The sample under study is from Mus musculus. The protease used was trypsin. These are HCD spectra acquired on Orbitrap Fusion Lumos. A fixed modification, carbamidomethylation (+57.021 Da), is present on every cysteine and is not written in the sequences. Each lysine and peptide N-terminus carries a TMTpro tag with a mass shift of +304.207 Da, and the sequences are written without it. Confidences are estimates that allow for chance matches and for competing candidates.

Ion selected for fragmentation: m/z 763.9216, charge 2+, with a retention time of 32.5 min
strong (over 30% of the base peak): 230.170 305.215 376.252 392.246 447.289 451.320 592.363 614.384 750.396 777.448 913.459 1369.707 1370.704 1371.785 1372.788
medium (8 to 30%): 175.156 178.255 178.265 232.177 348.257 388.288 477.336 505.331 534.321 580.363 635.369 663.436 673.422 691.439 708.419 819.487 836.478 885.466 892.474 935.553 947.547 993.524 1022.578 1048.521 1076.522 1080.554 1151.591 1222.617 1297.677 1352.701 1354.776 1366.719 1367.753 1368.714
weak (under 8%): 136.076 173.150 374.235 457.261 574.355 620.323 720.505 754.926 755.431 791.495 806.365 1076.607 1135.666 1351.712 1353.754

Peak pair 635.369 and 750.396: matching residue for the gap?
The interval measures 115.027 and matches aspartate (D), residue mass 115.027.

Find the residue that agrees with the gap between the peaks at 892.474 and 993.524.
The gap equals 101.050 and corresponds to threonine (T), which has a residue mass of 101.048.

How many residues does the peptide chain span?
Residues: 8.

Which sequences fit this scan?
  AASTDYYK (0.99)

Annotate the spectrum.
750.396 is b_5, 451.320 is y_1, 376.252 is b_1, 777.448 is y_3, 305.215 is whole tag, 913.459 is b_6, 614.384 is y_2, 447.289 is b_2, 348.257 is a_1, 534.321 is b_3, 1080.554 is y_6, 1076.522 is b_7, 885.466 is a_6, 1151.591 is y_7, 892.474 is y_4, 1048.521 is a_7, 635.369 is b_4, 993.524 is y_5, 136.076 is Y immonium

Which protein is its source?
Pyruvate dehydrogenase E1 component subunit alpha, somatic form, mitochondrial (Pdha1, P35486), residues 237 to 244.